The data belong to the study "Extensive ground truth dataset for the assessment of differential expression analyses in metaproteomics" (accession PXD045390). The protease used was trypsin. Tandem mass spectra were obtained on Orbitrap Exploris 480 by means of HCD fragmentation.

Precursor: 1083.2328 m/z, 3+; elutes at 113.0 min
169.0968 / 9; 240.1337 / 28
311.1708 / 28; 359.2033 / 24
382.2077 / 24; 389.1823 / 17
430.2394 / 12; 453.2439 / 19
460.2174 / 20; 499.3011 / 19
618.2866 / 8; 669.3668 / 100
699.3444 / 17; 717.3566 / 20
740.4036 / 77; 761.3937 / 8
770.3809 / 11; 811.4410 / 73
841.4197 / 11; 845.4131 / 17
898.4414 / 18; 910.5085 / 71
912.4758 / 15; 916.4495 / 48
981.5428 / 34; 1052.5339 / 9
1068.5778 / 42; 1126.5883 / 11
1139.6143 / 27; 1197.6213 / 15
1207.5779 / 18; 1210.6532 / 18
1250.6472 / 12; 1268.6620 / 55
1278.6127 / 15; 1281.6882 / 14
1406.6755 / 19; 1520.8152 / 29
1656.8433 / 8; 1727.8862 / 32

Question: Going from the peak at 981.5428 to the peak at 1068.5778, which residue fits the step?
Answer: They sit 87.0350 apart, and that matches serine (S) (residue mass 87.0320).

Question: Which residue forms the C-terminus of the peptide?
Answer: It is arginine (R).

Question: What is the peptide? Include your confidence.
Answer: AGTPQYVQAPIAAPGYAAPAAAAASAVAAPAAAPSR
Confidence: confident

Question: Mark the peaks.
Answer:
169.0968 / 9 [int AP]; 240.1337 / 28 [int AAP]
311.1708 / 28 [int AAPA]; 359.2033 / 24 [y3]
382.2077 / 24 [int PAAAA]; 389.1823 / 17 [int PQY]
430.2394 / 12 [y4]; 453.2439 / 19 [int PAAAAA]
460.2174 / 20 [int PGYAA]; 499.3011 / 19 [?]
618.2866 / 8 [b6]; 669.3668 / 100 [y7]
699.3444 / 17 [b7-H2O]; 717.3566 / 20 [b7]
740.4036 / 77 [y8]; 761.3937 / 8 [?]
770.3809 / 11 [?]; 811.4410 / 73 [y9]
841.4197 / 11 [?]; 845.4131 / 17 [b8]
898.4414 / 18 [b9-H2O]; 910.5085 / 71 [y10]
912.4758 / 15 [?]; 916.4495 / 48 [b9]
981.5428 / 34 [y11]; 1052.5339 / 9 [?]
1068.5778 / 42 [y12]; 1126.5883 / 11 [b11]
1139.6143 / 27 [y13]; 1197.6213 / 15 [b12]
1207.5779 / 18 [?]; 1210.6532 / 18 [y14]
1250.6472 / 12 [b13-H2O]; 1268.6620 / 55 [b13]
1278.6127 / 15 [?]; 1281.6882 / 14 [y15]
1406.6755 / 19 [?]; 1520.8152 / 29 [y18]
1656.8433 / 8 [b17]; 1727.8862 / 32 [b18]
Further peaks fit a co-eluting peptide: VYGLDNVQAGEM[+15.9949]VEFPGGIR (2+, m/z 1084.03): 499.3011 y5, 1207.5779 y11, 1278.6127 y12, 1406.6755 y13